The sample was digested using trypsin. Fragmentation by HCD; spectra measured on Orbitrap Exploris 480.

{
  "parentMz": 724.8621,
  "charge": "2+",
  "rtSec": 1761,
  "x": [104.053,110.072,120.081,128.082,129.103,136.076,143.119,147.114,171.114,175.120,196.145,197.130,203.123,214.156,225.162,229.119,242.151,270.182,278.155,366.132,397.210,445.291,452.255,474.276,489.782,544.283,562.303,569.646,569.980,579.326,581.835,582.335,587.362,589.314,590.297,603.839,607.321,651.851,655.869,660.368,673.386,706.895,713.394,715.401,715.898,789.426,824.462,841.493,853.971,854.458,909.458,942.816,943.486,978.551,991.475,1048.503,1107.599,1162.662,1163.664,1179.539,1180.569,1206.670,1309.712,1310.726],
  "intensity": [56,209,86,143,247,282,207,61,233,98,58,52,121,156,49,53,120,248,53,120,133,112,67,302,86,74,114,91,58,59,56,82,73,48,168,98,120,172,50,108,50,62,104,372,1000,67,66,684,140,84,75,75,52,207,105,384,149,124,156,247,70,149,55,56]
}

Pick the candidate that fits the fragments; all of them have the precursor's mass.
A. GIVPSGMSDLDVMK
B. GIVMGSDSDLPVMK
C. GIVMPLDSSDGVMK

B - GIVMGSDSDLPVMK. Matched b and y fragment ions: 5 for A, 10 for B and 6 for C.

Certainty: near certain
Annotated peaks: 147.114 -> y1, 278.155 -> y2, 474.276 -> y4, 587.362 -> y5, 789.426 -> y7, 991.475 -> y9, 1048.503 -> y10, 1179.539 -> y11, 171.114 -> b2, 270.182 -> b3, 129.103 -> y1-18, 143.119 -> a2, 104.053 -> M immonium